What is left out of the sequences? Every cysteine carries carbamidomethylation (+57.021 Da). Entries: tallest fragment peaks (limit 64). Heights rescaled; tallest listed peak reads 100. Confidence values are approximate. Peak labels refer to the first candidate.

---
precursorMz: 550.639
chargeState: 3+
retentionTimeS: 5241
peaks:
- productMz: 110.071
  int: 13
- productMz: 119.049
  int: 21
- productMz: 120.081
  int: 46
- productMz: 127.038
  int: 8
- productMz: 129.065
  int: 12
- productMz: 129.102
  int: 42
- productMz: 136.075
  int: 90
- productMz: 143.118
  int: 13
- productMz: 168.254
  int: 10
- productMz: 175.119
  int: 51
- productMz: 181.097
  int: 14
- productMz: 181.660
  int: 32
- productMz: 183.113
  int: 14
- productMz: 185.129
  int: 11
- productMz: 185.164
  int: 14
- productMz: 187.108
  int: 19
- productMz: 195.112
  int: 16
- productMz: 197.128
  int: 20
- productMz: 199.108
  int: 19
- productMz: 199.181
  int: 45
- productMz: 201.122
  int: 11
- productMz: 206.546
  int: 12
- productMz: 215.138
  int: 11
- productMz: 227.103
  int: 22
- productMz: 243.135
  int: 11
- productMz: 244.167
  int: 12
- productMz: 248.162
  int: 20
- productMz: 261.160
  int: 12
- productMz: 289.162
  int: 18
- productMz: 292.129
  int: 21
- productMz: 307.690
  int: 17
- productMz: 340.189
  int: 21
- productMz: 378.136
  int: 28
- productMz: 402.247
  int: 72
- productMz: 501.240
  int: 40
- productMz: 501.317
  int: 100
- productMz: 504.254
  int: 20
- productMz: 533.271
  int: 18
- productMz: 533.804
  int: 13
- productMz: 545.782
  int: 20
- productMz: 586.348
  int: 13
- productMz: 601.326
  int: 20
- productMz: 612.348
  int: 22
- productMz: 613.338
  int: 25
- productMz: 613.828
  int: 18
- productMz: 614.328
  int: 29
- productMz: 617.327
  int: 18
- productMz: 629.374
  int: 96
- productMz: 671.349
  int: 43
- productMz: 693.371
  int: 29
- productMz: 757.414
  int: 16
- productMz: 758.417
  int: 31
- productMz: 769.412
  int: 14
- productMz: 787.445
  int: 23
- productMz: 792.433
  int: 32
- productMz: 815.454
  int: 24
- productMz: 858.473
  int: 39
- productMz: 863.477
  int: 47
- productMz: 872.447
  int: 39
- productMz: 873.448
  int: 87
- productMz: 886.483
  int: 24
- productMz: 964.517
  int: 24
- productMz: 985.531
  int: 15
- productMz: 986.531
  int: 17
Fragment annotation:
120.081	F immonium
136.075	Y immonium
175.119	y1
183.113	b2-NH3
289.162	y2
340.189	int. PEL
402.247	y3
501.317	y4
612.348	y5-NH3
629.374	y5
769.412	b7-H2O
787.445	b7
792.433	y6
858.473	b8
863.477	y7
964.517	y8
Suggested sequence: AKFPELTAYQVINR
Confidence: 99%
Formula: C76H120N20O21 | Calculated mass: 1648.8937 Da | Protein: Mycosin-2 (mycP2, O05458) | Position in protein: 450-463 | Organism: Mycobacterium tuberculosis | Stretches of unproven order: A1-L6

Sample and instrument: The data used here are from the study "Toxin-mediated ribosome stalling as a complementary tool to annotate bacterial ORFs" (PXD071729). The analysed material came from Mycobacterium tuberculosis H37Rv. The proteins underwent trypsin digestion. Instrument = Orbitrap Eclipse.